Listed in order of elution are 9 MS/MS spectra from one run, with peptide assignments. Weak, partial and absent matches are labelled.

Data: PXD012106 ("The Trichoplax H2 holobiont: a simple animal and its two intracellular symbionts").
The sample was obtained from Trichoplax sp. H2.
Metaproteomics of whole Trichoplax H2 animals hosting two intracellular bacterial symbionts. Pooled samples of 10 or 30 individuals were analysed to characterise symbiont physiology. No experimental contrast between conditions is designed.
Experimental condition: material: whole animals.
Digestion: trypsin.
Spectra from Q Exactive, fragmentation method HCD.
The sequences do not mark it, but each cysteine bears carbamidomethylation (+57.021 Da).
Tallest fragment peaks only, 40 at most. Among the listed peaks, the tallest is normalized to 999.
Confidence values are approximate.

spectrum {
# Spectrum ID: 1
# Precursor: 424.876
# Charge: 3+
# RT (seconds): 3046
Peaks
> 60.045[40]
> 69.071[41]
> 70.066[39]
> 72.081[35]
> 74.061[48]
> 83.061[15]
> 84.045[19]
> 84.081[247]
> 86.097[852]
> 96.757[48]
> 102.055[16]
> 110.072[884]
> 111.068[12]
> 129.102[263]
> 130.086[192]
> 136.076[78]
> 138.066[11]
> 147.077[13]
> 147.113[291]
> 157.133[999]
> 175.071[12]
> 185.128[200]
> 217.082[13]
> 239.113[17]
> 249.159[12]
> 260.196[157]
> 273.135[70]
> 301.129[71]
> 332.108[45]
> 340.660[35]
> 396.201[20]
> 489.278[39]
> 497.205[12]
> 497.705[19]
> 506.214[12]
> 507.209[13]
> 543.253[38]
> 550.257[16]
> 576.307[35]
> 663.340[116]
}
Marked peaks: none made
Interpretation: unassigned

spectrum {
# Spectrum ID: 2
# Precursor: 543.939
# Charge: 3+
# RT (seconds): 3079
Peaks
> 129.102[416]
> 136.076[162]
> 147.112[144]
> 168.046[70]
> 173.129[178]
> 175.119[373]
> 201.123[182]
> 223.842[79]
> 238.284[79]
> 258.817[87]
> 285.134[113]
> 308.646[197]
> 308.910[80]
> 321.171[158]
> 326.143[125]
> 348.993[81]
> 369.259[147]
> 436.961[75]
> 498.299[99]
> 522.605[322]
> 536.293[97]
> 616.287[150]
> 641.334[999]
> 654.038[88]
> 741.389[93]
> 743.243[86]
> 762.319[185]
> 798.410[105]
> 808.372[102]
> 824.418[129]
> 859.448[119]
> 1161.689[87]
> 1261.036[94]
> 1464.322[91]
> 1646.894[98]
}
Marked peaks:
mz,ion
175.119,y1
641.334,y6
321.171,y6++
369.259,b3
498.299,b4
741.389,b6
824.418,b7-H2O
522.605,prec-CH4SO+++
Interpretation: RIVEQDTM(+15.99)PPSGQR, 85%; else another sequence or form, 15%

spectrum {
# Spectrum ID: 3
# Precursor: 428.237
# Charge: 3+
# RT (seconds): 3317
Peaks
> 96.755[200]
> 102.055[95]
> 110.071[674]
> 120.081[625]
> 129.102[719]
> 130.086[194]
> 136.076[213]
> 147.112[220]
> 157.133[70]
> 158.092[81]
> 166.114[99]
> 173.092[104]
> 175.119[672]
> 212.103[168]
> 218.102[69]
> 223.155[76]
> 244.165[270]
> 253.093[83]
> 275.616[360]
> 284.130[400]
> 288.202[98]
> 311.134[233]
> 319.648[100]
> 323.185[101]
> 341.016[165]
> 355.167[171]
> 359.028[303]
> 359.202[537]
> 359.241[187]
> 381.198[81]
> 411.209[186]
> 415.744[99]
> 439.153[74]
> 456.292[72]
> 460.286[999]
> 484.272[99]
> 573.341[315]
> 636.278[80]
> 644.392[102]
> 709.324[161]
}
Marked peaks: none made
Interpretation: unassigned

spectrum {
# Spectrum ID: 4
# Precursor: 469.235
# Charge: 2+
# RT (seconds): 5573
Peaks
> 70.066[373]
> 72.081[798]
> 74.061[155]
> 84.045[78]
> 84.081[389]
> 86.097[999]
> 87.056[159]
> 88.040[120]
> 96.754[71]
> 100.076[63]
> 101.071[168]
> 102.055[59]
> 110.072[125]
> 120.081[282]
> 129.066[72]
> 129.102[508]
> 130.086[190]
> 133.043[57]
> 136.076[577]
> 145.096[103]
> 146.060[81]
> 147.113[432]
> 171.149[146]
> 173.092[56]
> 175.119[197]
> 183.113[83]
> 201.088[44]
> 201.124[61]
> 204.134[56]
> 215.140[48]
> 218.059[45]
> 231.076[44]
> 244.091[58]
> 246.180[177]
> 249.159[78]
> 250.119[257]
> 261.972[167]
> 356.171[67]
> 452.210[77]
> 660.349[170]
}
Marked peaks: none made
Interpretation: none found

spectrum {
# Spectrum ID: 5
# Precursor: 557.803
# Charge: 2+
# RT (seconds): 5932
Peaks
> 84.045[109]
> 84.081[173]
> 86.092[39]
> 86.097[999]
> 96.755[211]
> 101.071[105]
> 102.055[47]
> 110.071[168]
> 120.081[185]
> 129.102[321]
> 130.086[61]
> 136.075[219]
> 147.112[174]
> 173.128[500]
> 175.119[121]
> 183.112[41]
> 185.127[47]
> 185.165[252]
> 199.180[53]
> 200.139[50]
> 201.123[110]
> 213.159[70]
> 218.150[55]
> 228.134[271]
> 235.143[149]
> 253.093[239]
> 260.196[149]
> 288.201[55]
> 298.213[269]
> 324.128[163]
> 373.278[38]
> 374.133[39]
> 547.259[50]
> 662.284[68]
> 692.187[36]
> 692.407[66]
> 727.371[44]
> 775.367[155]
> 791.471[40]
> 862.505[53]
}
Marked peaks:
mz,ion
175.119,y1
692.407,y6
791.471,y7
862.505,y8
253.093,b2
324.128,b3
110.071,imm(H)
136.075,imm(Y)
Interpretation: DHAVVVGVYR, 75%; else another sequence or form, 25%

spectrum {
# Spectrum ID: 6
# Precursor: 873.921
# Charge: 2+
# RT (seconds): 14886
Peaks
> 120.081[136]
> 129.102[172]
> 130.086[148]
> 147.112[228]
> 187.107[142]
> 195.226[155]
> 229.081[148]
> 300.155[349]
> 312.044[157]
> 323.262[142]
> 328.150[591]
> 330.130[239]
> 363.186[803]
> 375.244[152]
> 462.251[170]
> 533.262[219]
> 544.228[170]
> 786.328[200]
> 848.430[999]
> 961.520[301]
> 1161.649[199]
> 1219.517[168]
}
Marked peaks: none made
Interpretation: none found

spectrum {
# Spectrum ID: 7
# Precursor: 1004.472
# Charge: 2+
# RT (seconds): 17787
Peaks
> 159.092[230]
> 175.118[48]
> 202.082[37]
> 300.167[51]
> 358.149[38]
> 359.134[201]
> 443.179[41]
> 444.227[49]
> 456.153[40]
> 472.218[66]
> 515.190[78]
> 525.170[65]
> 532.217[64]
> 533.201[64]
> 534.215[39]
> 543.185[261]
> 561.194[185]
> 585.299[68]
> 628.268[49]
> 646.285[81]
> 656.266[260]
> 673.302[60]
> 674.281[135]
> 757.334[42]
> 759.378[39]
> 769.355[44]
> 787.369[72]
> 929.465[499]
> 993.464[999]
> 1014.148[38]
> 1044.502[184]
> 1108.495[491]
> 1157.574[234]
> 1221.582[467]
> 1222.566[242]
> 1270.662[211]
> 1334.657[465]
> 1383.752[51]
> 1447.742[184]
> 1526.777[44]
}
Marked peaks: none made
Interpretation: unidentified

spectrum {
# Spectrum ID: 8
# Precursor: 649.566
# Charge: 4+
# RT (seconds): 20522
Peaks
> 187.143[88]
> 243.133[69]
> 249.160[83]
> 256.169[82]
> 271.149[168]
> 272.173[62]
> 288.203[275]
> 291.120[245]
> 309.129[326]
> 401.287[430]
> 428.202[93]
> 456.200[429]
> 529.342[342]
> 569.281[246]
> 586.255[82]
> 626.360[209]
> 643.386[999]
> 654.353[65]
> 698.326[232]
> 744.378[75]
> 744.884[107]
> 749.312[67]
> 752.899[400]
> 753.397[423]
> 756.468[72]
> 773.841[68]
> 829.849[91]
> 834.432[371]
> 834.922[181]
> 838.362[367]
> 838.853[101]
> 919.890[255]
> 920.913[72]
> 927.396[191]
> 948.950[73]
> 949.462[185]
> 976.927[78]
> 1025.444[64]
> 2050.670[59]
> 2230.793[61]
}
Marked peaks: none made
Interpretation: no reliable match

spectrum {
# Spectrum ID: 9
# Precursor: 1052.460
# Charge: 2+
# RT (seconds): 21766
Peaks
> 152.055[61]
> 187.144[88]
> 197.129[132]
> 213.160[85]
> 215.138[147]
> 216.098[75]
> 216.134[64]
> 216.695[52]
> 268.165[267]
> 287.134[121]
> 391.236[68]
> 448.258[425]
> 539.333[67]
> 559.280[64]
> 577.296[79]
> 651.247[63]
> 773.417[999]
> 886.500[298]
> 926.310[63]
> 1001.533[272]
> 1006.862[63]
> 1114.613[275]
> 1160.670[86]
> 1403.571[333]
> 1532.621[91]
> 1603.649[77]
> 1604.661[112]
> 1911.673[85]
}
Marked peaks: none made
Interpretation: none found